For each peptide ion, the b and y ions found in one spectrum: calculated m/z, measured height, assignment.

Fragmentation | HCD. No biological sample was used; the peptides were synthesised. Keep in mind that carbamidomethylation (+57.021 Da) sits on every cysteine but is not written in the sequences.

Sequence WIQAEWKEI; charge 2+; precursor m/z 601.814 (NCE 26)
132.102:12 = y1
300.171:41 = b2
389.239:23 = y3
428.229:17 = b3
575.319:21 = y4
704.361:18 = y5
775.398:29 = y6
903.457:100 = y7
1016.541:23 = y8
1071.526:14 = b8

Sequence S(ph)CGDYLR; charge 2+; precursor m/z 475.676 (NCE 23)
175.119:32 = y1
288.203:21 = y2
328.036:8 = b2
392.176:12 = y6++
451.266:37 = y3
566.293:60 = y4
623.315:100 = y5
783.345:20 = y6

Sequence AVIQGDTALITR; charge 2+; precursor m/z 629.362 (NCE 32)
171.113:45 = b2
175.119:7 = y1
276.167:15 = y2
284.197:14 = b3
389.251:15 = y3
412.255:2 = b4
487.767:8 = y9++
502.335:14 = y4
544.309:5 = y10++
573.372:11 = y5
674.420:25 = y6
789.446:12 = y7
846.468:100 = y8
974.527:56 = y9
1087.611:19 = y10

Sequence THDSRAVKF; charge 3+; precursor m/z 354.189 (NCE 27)
166.086:100 = y1
239.114:76 = b2
294.181:14 = y2
334.659:13 = b6++
354.141:49 = b3
354.214:58 = y6++
384.193:29 = b7++
411.727:60 = y7++
448.241:21 = b8++
480.257:68 = y8++
668.311:12 = b6
707.420:8 = y6
767.379:19 = b7
822.447:12 = y7

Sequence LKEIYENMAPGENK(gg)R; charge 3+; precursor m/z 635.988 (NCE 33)
175.119:4 = y1
242.186:3 = b2
371.229:2 = b3
407.712:39 = y6++
417.257:1 = y2
443.230:1 = y7++
445.735:2 = b7++
484.313:2 = b4
511.255:1 = b8++
531.300:4 = y3
647.376:1 = b5
660.342:5 = y4
717.364:18 = y5
776.419:3 = b6
814.417:100 = y6
885.454:8 = y7
890.462:16 = b7
1016.494:2 = y8
1021.502:6 = b8
1092.539:3 = b9
1130.537:1 = y9

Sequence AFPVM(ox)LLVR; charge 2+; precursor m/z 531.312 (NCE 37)
175.119:27 = y1
219.113:18 = b2
274.187:14 = y2
316.166:2 = b3
324.199:3 = y5++
373.733:8 = y6++
387.271:20 = y3
422.260:82 = y7++
495.794:3 = y8++
500.355:47 = y4
647.391:100 = y5
746.459:47 = y6
843.512:50 = y7

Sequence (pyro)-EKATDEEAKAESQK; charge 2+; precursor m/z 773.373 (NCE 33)
147.113:43 = y1
240.134:74 = b2
275.171:25 = y2
311.171:69 = b3
362.203:85 = y3
412.219:56 = b4
491.246:45 = y4
527.246:100 = b5
528.254:11 = b10++
562.283:92 = y5
618.291:57 = y11++
653.810:64 = y12++
656.289:20 = b6
690.378:53 = y6
700.320:27 = b13++
761.415:78 = y7
785.331:19 = b7
856.368:35 = b8
890.458:61 = y8
984.463:33 = b9
1019.500:85 = y9
1055.500:30 = b10
1134.527:70 = y10
1184.543:35 = b11
1235.575:43 = y11
1271.575:18 = b12
1306.612:21 = y12
1399.634:28 = b13

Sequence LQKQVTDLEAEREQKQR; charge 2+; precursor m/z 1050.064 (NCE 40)
175.119:82 = y1
242.150:66 = b2
303.178:17 = y2
370.245:11 = b3
431.272:17 = y3
498.303:61 = b4
522.781:13 = y8++
559.331:37 = y4
587.302:5 = y9++
597.372:12 = b5
643.844:100 = y10++
688.374:32 = y5
701.358:10 = y11++
751.882:4 = y12++
801.416:6 = y13++
813.446:6 = b7
844.475:11 = y6
865.445:7 = y14++
929.492:21 = y15++
993.522:9 = y16++
1044.554:15 = y8
1286.681:17 = y10
1411.754:7 = b12
1502.756:5 = y12
1540.797:7 = b13

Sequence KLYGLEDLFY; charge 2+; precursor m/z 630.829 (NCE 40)
182.081:100 = y1
242.186:5 = b2
329.150:30 = y2
405.250:9 = b3
462.271:4 = b4
575.355:10 = b5
704.398:7 = b6
819.425:35 = b7
932.509:12 = b8
1079.577:2 = b9

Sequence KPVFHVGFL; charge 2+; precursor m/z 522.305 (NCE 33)
132.102:24 = y1
226.155:15 = b2
279.170:49 = y2
305.179:37 = b5++
325.223:14 = b3
336.192:9 = y3
354.713:16 = b6++
383.224:79 = b7++
435.260:11 = y4
456.758:26 = b8++
458.258:37 = y8++
472.292:20 = b4
572.319:40 = y5
609.351:84 = b5
708.419:24 = b6
719.388:35 = y6
765.441:30 = b7
818.456:23 = y7
912.509:12 = b8
915.509:100 = y8